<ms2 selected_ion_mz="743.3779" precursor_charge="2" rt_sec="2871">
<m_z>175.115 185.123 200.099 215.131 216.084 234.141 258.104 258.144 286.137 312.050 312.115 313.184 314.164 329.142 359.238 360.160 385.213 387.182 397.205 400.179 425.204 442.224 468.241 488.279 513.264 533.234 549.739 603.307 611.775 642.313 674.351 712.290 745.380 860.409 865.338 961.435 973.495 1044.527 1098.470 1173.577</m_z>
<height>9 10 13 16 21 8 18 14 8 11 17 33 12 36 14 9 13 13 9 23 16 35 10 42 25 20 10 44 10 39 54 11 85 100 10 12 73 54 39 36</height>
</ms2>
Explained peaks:
- y1, 175.115
- b3, 313.184
- int(AQE), 329.142
- y3, 359.238
- int(AQEA), 400.179
- b4-17, 425.204
- b4, 442.224
- y4, 488.279
- b5, 513.264
- y5, 603.307
- y12-18(2+), 642.313
- y6, 674.351
- y7, 745.380
- y8, 860.409
- y9, 973.495
- y10, 1044.527
- y11, 1173.577
Suggested sequence: LAQEALDAAN(+0.98)EALR
Conf.: 99%
Alternatives: none close
Elemental formula: C62H104N18O24; Calculated mass: 1484.7471 Da; Precursor mass error: -3.9 ppm; Matched intensity: 70%; Backbone bonds with an ion: 10 of 13; Protein match: Phage particle protein (gp38, A9J7C7); Protein positions: 128-141; Species: Pseudomonas phage; Neutral mass: 1484.741 Da; Stretches of unproven order: L1-Q3, A12-L13

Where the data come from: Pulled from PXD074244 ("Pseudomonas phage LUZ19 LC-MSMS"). The sample was obtained from Pseudomonas phage LUZ19. SDT buffer lysis (SDS, DTT, 95°C), FASP trypsin digestion; nanoLC on Acclaim PepMap C18 (100 min gradient) with Impact II QTOF, CaptiveSpray nanoBooster, data-dependent CID MS/MS. The proteins were cleaved with trypsin. MS instrument: impact II.